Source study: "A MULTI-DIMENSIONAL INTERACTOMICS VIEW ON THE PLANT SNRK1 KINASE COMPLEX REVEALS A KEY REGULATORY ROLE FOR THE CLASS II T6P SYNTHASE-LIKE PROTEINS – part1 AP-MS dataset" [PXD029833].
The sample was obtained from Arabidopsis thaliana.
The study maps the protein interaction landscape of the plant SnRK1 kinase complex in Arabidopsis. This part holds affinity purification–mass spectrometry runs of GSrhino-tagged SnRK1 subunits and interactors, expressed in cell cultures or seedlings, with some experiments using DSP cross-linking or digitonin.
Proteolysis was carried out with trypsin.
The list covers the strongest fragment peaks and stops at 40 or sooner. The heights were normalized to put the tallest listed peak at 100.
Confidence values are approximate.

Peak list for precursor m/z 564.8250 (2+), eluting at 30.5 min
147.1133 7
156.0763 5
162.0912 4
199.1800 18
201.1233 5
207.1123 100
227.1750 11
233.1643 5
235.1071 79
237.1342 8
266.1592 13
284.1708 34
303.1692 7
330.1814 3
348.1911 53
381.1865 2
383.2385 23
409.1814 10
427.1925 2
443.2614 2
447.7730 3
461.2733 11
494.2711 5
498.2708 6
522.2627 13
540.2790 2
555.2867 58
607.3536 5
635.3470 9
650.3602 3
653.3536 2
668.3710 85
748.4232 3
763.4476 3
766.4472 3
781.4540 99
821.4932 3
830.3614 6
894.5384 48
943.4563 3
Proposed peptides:
- SFILLGDVHK [99%]
PTMs: none
Formula: C53H85N13O14
Monoisotopic mass: 1127.6339 Da
Share of listed intensity explained: 89%
Bond coverage: 8 of 9
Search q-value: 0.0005
Observed mass: 1127.635 Da
Marked peaks:
- 147.1133: y1
- 199.1800: internal-IL-CO
- 207.1123: a2
- 227.1750: internal-IL
- 235.1071: b2
- 237.1342: internal-VH
- 266.1592: y2-H2O
- 284.1708: y2
- 330.1814: b3-H2O
- 348.1911: b3
- 383.2385: y3
- 409.1814: internal-GDVH
- 443.2614: b4-H2O
- 447.7730: y8 2+
- 461.2733: b4
- 498.2708: y4
- 555.2867: y5
- 650.3602: y6-H2O
- 668.3710: y6
- 763.4476: y7-H2O
- 781.4540: y7
- 894.5384: y8